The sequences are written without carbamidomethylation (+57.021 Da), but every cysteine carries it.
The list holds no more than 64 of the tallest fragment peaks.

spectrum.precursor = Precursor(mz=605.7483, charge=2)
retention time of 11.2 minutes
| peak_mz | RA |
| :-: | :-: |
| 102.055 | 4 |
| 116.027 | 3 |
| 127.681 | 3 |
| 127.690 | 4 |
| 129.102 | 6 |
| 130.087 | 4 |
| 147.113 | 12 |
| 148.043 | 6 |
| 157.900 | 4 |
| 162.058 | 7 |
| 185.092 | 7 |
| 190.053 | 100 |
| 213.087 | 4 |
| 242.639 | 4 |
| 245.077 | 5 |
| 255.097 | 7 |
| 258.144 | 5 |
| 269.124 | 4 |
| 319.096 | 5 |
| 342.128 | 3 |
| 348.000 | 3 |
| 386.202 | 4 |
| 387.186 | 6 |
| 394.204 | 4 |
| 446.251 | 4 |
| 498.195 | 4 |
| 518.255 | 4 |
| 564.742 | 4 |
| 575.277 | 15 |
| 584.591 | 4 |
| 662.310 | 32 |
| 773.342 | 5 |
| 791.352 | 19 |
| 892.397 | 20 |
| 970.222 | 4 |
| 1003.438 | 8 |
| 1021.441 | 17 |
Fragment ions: 147.113: y1+ +K, 518.255: y4+ +NQE, 575.277: y5+ +G, 662.310: y6+ +S, 791.352: y7+ +E, 892.397: y8+ +T, 1021.441: y9+ +E, 190.053: b1+ +(ac)-M(ox), 319.096: b2+ +E, 129.102: y1-H2O+, 130.087: y1-NH3+, 258.144: y2-H2O+, 386.202: y3-H2O+, 387.186: y3-NH3+, 773.342: y7-H2O+, 1003.438: y9-H2O+, 255.097: b2-CH4SO+, 162.058: a1+, 102.055: imm. E
Call: (ac)-M(ox)ETESGNQEK (0.99)
Chemical formula: C46H75N13O23S; Monoisotopic mass: 1209.4819 Da; Precursor mass error: +0.1 ppm; Share of listed intensity explained: 79%; From protein: La-related protein 7 (LARP7, Q4G0J3); Location: 1-10; Species: Homo sapiens; Measured neutral mass: 1209.482 Da; Stretches of unproven order: N7-E9

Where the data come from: The sample derives from Homo sapiens. Recorded for this sample: material: T lymphocyte nuclei; extract: TiO2 phosphopeptide enrichment; silac mix: resting vs IL-2 stimulated 5 min. The proteins were cleaved with trypsin. The technique used to fragment the peptides was HCD.